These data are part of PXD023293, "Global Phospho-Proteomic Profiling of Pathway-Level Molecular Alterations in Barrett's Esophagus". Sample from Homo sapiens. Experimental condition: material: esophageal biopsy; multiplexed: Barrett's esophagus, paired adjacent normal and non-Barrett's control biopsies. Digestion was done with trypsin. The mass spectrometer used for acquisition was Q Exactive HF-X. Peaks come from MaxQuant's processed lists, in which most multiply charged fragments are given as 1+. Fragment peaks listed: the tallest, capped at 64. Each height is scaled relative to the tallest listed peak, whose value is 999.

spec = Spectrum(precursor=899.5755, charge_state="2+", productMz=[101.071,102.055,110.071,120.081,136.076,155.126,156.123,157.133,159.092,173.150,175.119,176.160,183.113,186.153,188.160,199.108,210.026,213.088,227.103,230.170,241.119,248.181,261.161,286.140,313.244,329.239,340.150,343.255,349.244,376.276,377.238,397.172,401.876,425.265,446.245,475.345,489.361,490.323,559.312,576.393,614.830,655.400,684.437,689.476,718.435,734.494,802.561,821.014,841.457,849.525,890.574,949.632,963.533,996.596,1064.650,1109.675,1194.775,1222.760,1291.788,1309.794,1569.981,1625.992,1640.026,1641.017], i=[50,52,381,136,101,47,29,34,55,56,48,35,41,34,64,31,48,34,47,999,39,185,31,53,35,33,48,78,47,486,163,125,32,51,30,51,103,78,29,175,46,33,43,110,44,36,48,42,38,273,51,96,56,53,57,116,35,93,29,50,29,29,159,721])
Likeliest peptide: [TMT6plex]-FK[TMT6plex]DFLLSLK[TMT6plex] (99%)
PTMs: a TMT 6/10/11-plex tag on the N-terminus, a TMT 6/10/11-plex tag on K2 and a TMT 6/10/11-plex tag on K9
Intensity explained: 49%
Bond coverage: 8 of 8
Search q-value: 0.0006
Protein match: Kinectin (KTN1, Q86UP2)
Position in protein: 284-292
Fragment annotation: immonium F = 120.081; whole tag = 230.170; a1 = 349.244; y1 = 376.276; b1 = 377.238; y2 = 489.361; y3 = 576.393; b7++ = 655.400; y4 = 689.476; b2 = 734.494; y5 = 802.561; b3 = 849.525; p-H2O++ = 890.574; y6 = 949.632; b4 = 996.596; y7 = 1064.650; b5 = 1109.675; b6 = 1222.760; b7-H2O = 1291.788; b7 = 1309.794